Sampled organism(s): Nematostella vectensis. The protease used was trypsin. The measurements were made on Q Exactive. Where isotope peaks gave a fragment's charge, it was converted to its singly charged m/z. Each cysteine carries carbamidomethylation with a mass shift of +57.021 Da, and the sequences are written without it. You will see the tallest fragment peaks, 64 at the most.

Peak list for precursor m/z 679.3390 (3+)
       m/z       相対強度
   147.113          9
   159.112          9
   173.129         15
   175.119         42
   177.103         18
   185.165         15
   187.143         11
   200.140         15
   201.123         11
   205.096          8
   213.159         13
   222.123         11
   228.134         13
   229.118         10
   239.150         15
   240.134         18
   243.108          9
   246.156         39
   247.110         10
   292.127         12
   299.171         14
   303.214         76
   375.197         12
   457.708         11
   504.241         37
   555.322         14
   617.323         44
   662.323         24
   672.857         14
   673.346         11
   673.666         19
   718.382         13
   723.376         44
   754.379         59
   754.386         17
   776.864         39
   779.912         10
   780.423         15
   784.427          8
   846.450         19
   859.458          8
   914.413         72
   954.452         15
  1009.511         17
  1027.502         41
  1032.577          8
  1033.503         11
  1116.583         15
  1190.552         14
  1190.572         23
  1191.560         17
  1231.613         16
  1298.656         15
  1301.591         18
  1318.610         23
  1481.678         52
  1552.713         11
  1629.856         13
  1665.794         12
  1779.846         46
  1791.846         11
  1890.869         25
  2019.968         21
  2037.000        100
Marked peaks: 175.119 -> y1 | 246.156 -> y2 | 375.197 -> y3 | 504.241 -> y4 | 617.323 -> y5 | 754.386 -> y6 | 914.413 -> y7 | 457.708 -> y7^2+ | 1027.502 -> y8 | 1190.572 -> y9 | 1318.610 -> y10 | 1481.678 -> y11 | 1552.713 -> y12 | 776.864 -> y12^2+ | 1665.794 -> y13 | 1779.846 -> y14 | 954.452 -> y15^2+ | 555.322 -> b5 | 718.382 -> b6 | 846.450 -> b7 | 1009.511 -> b8 | 1301.591 -> y10-NH3 | 1890.869 -> y15-NH3 | 239.150 -> b2-H2O | 240.134 -> b2-NH3 | 177.103 -> b3-H2O^2+ | 673.346 -> p-H2O^3+ | 673.666 -> p-NH3^3+ | 200.140 -> int NI-CO | 228.134 -> int NI | 243.108 -> int QN | 292.127 -> int YQ | 299.171 -> int NIA
Sequences that fit:
#1 KQNIAYQYLCHLEEAR	0.99
Mods: only the fixed ones
Share of listed intensity explained: 56%
Protein's organism: Nematostella vectensis
Observed mass: 2034.995 Da